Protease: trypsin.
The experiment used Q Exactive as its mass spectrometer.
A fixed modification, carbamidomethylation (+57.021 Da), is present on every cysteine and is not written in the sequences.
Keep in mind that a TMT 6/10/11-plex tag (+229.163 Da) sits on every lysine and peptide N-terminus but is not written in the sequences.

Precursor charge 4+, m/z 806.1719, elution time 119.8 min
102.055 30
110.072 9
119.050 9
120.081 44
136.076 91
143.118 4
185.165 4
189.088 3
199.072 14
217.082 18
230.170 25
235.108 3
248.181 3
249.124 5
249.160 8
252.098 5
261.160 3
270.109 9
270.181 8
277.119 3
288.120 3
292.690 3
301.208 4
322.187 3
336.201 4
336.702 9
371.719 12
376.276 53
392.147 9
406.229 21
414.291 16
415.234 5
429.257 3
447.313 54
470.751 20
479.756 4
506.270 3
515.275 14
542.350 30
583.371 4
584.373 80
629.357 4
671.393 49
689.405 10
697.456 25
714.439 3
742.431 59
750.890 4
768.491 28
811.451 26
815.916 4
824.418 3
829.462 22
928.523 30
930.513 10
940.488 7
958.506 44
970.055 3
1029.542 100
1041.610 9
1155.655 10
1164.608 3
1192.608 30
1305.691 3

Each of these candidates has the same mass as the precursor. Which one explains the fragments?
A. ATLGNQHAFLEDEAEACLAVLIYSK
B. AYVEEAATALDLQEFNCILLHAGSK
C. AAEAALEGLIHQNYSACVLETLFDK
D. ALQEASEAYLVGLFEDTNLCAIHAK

D, ALQEASEAYLVGLFEDTNLCAIHAK.

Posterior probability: 99%
Fragment assignments: 376.276 y(1); 447.313 y(2); 584.373 y(3); 292.690 y(3)++; 697.456 y(4); 768.491 y(5); 928.523 y(6); 1041.610 y(7); 1155.655 y(8); 750.890 y(11)++; 824.418 y(12)++; 301.208 b(1); 414.291 b(2); 542.350 b(3); 671.393 b(4); 742.431 b(5); 829.462 b(6); 958.506 b(7); 1029.542 b(8); 1192.608 b(9); 1305.691 b(10); 815.916 y(12)-NH3++; 811.451 b(6)-H2O; 940.488 b(7)-H2O; 714.439 a(5); 930.513 a(7); 1164.608 a(9); 189.088 int(SE-CO); 199.072 int(SE-H2O); 217.082 int(SE); 235.108 int(AY); 249.124 int(FE-CO); 261.160 int(LF); 270.109 int(EAS-H2O); 270.181 int(LVG); 277.119 int(FE); 288.120 int(EAS); 322.187 int(AIH); 392.147 int(FED); 102.055 E immonium; 110.072 H immonium; 120.081 F immonium; 136.076 Y immonium; 230.170 whole tag